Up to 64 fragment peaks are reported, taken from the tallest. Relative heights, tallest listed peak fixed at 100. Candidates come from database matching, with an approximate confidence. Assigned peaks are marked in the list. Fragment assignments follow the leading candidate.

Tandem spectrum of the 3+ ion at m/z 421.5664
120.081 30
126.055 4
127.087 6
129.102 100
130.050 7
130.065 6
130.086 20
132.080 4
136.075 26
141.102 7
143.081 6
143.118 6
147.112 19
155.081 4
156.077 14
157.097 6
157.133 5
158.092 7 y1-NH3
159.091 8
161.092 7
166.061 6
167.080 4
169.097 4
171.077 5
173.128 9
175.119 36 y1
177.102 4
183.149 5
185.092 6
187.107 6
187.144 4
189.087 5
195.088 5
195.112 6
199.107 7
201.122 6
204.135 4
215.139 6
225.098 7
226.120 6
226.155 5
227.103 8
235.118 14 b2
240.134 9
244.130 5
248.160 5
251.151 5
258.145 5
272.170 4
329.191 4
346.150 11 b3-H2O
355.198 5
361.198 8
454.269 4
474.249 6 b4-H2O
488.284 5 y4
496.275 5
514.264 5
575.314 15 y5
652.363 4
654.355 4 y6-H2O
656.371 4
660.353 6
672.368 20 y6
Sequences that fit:
1) HPEKVPSAIER 99%
Molecular formula: C55H91N17O17; Monoisotopic mass: 1261.6779 Da; Share of listed intensity explained: 20%; From protein: Glutathione S-transferase 1 (ALT_5867, A0AAN4PM06); Measured neutral mass: 1261.677 Da; Residues the ladder does not order: H1-P2, E3-V5, A8-E10

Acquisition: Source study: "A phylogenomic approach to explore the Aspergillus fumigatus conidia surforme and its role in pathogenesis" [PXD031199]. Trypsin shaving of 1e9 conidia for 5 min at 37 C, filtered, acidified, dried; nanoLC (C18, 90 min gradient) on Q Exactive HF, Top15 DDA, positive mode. Recorded for this sample: material: conidial surface peptides (trypsin shaving); medium: potato dextrose agar. The protein sample was treated with trypsin for digestion. Data acquired on Q Exactive HF.